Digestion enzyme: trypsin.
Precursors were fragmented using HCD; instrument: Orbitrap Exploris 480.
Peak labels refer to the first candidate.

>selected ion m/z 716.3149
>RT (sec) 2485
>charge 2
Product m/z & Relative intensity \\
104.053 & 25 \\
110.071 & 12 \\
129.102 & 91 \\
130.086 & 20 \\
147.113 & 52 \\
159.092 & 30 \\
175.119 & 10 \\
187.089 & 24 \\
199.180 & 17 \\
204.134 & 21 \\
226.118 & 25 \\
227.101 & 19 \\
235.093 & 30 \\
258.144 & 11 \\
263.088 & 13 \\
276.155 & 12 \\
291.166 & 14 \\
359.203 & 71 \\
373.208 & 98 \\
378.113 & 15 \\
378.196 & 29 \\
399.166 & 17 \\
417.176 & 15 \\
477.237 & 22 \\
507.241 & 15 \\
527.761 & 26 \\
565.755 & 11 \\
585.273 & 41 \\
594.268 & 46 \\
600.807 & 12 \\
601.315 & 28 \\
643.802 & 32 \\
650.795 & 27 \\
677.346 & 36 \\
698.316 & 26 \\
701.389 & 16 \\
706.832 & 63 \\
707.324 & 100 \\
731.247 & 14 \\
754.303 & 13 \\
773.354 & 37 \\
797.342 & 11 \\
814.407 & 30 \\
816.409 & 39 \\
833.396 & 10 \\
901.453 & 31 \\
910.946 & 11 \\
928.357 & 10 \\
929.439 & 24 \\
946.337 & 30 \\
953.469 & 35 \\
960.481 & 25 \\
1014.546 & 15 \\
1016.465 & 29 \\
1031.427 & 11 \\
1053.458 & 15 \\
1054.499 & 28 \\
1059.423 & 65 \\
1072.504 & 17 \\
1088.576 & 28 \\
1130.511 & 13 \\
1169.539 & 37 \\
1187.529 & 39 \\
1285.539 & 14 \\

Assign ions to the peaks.
104.053 immonium M; 110.071 immonium H; 129.102 y1-H2O; 130.086 y1-NH3; 147.113 y1; 227.101 int(PE); 235.093 a2; 258.144 y2-H2O; 263.088 b2; 276.155 y2; 373.208 y3; 378.113 b3; 477.237 y8++; 527.761 y9++; 585.273 y10++; 650.795 y11++; 731.247 b6; 816.409 y7; 946.337 b8; 953.469 y8; 1031.427 a9; 1059.423 b9; 1169.539 y10

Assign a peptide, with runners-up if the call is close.
MMDTHDTNLPEK
Probability correct: 99%

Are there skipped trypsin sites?
Missed sites: 0.